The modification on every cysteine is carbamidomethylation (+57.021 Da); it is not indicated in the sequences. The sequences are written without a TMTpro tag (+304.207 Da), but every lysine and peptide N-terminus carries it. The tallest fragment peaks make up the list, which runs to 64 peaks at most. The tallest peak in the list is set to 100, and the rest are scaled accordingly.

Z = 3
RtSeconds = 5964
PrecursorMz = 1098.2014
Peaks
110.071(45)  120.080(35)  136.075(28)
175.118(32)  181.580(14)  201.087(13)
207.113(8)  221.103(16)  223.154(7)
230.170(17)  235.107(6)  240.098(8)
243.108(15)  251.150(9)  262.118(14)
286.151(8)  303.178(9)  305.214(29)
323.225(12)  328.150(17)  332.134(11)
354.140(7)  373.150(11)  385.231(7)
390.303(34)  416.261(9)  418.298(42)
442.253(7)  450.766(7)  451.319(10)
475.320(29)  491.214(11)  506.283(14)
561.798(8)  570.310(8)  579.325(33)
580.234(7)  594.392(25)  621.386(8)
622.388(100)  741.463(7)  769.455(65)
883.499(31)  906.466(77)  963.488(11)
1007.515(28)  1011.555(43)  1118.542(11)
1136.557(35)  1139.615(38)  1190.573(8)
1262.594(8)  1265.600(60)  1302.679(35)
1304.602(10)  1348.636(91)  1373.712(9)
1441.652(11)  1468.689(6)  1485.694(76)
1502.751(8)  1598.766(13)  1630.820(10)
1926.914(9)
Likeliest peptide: IGFFNQQYAEQLHM[+15.9949]EETPTEYLQR
Reliability: 0.99
Cleavages seen: 19 of 23
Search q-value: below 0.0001
Measured neutral mass: 3291.582 Da
Order not fixed by the main ion series: L12-M14, P18-E20
Fragment assignments: 110.071 immonium H | 120.080 immonium F | 136.075 immonium Y | 175.118 y1 | 201.087 AE internal | 207.113 YA-CO internal | 223.154 LH-CO internal | 235.107 YA internal | 243.108 NQ internal | 251.150 LH internal | 262.118 FN internal | 286.151 y2-NH3 | 303.178 y2 | 305.214 cleaved tag | 328.150 ETP internal | 390.303 a1 | 416.261 y3 | 418.298 b1 | 475.320 b2 | 491.214 PTEY internal | 579.325 y4 | 594.392 a3 | 622.388 b3 | 741.463 a4 | 769.455 b4 | 883.499 b5 | 906.466 y7 | 1007.515 y8 | 1011.555 b6 | 1118.542 y9-H2O | 1136.557 y9 | 1139.615 b7 | 1265.600 y10 | 1302.679 b8 | 1348.636 b20-H2O^2 | 1373.712 b9 | 1485.694 y12-CH4SO | 1502.751 b10 | 1630.820 b11 | 1926.914 y16-CH4SO

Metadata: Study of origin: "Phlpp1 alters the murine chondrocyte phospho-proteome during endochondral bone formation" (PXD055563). In terms of species, the sample is from Mus musculus. Recorded for this sample: material: chondrocytes; extract: total protein (unenriched); fraction: 06. Proteins were digested with trypsin. These spectra were measured on Orbitrap Fusion Lumos.